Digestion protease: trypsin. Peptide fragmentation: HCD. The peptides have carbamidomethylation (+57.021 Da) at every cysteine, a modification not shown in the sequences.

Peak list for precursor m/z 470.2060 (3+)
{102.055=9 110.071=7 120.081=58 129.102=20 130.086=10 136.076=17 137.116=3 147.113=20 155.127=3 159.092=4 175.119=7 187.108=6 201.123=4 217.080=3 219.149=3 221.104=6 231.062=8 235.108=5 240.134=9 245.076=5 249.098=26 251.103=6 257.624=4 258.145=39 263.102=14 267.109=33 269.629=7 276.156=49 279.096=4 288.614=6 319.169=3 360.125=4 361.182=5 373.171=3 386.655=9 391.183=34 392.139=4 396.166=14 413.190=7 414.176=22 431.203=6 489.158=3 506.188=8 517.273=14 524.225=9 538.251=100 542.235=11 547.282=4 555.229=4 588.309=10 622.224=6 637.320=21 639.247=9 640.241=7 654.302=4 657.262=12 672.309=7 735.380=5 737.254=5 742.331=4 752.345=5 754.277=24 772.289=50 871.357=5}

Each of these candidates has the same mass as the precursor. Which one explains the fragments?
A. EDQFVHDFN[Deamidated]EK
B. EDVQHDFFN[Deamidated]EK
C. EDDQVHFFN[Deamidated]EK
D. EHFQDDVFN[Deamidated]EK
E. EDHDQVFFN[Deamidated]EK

D; EHFQDDVFN[Deamidated]EK. Matches (b and y ions) = 7 for A, 7 for B, 7 for C, 13 for D and 7 for E.

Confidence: firm
Annotated peaks: 102.055 -> a1, 110.071 -> Imm-H, 120.081 -> Imm-F, 129.102 -> y1-H2O, 130.086 -> y1-NH3, 147.113 -> y1, 217.080 -> int N[Deamidated]E-CO, 231.062 -> int DD, 235.108 -> int FN[Deamidated]-CO, 245.076 -> int N[Deamidated]E, 249.098 -> b2-H2O, 258.145 -> y2-H2O, 263.102 -> int FN[Deamidated], 267.109 -> b2, 269.629 -> y4²⁺, 276.156 -> y2, 373.171 -> y3-H2O, 391.183 -> y3, 396.166 -> b3-H2O, 413.190 -> int HFQ, 414.176 -> b3, 506.188 -> int FQDD, 524.225 -> b4-H2O, 538.251 -> y4, 542.235 -> b4, 637.320 -> y5, 639.247 -> b5-H2O, 640.241 -> b5-NH3, 657.262 -> b5, 752.345 -> y6, 754.277 -> b6-H2O, 772.289 -> b6, 871.357 -> b7